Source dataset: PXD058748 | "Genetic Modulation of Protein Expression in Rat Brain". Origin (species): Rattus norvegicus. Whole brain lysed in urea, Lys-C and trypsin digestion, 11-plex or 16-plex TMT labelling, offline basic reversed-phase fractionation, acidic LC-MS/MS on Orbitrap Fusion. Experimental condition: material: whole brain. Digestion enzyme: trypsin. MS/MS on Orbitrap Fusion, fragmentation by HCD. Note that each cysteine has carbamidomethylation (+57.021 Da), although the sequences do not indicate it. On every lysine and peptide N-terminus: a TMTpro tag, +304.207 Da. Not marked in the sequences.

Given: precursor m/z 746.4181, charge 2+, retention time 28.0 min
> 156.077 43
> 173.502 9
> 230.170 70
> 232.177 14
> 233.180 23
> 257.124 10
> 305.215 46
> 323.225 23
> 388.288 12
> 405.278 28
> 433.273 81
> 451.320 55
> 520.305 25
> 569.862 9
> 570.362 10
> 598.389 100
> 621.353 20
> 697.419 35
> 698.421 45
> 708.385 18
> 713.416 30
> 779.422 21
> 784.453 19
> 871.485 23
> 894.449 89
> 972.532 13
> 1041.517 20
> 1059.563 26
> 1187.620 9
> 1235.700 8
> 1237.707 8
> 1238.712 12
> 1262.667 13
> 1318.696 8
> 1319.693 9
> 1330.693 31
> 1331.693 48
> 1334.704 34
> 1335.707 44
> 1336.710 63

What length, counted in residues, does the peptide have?
8 residues long.

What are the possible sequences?
QSTSADFK (confidence 99%)

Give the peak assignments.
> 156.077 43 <unassigned>
> 173.502 9 <unassigned>
> 230.170 70 <unassigned>
> 232.177 14 <unassigned>
> 233.180 23 <unassigned>
> 257.124 10 <unassigned>
> 305.215 46 <intact tag>
> 323.225 23 <unassigned>
> 388.288 12 <unassigned>
> 405.278 28 <a1>
> 433.273 81 <b1>
> 451.320 55 <y1>
> 520.305 25 <b2>
> 569.862 9 <unassigned>
> 570.362 10 <unassigned>
> 598.389 100 <y2>
> 621.353 20 <b3>
> 697.419 35 <unassigned>
> 698.421 45 <unassigned>
> 708.385 18 <b4>
> 713.416 30 <y3>
> 779.422 21 <b5>
> 784.453 19 <y4>
> 871.485 23 <y5>
> 894.449 89 <b6>
> 972.532 13 <y6>
> 1041.517 20 <b7>
> 1059.563 26 <y7>
> 1187.620 9 <unassigned>
> 1235.700 8 <unassigned>
> 1237.707 8 <unassigned>
> 1238.712 12 <unassigned>
> 1262.667 13 <unassigned>
> 1318.696 8 <unassigned>
> 1319.693 9 <unassigned>
> 1330.693 31 <unassigned>
> 1331.693 48 <unassigned>
> 1334.704 34 <unassigned>
> 1335.707 44 <unassigned>
> 1336.710 63 <unassigned>

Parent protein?
Poly(A) binding protein, cytoplasmic 1-like 2A (Pabpc1l2b, A0A8I5ZSJ2), residues 506 to 513.

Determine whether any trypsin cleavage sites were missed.
None.

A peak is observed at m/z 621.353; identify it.
The peak at m/z 621.353 is assigned to b3, which represents the first 3 residues (QST), charge 1+.

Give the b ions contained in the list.
b1, b2, b3, b4, b5, b6 and b7.